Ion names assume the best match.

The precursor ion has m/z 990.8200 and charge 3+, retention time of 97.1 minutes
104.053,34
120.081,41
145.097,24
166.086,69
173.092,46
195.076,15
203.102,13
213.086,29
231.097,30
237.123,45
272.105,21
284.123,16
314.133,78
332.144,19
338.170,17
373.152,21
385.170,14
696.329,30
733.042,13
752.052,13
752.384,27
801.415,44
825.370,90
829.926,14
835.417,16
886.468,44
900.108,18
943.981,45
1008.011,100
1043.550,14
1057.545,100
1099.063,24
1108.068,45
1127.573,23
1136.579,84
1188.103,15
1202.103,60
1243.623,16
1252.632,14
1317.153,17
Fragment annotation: 1057.545 b20 2+, 1008.011 b19 2+, 825.370 b8, 1136.579 b22 2+, 314.133 int. TET-H2O, 166.086 y1, 1202.103 b23 2+, 173.092 int. TA, 943.981 b18 2+, 237.123 y2, 1108.068 b21 2+, 801.415 b15 2+, 886.468 b17 2+, 120.081 immonium F, 104.053 immonium M, 696.329 b7, 231.097 int. TE, 213.086 int. TE-H2O, 145.097 int. TA-CO, 1099.063 b21-H2O 2+, 1127.573 b22-H2O 2+, 332.144 int. TET, 338.170 y3, 1317.153 b25 2+, 1243.623 b24-H2O 2+, 284.123 b3-H2O, 829.926 b16 2+, 1252.632 b24 2+, 203.102 int. TE-CO
Best match: DSVSGLHEPPVDRIVGLDQVTGMTETAF (99%)
Modified residues: none
Intensity explained: 87%
Bond coverage: 15 of 27
Precursor neutral mass: 2969.438 Da

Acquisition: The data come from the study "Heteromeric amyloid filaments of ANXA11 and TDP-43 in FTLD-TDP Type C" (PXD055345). The sample analysed here came from Homo sapiens. Recorded for this sample: material: prefrontal cortex, sarkosyl-insoluble filament extract; clinical group: FTLD-TDP type C; extract: sarkosyl-insoluble, chymotrypsin digest; fraction: 1. Peptides were generated by digestion with chymotrypsin. The instrument in this experiment was Q Exactive Plus; ions were fragmented by HCD.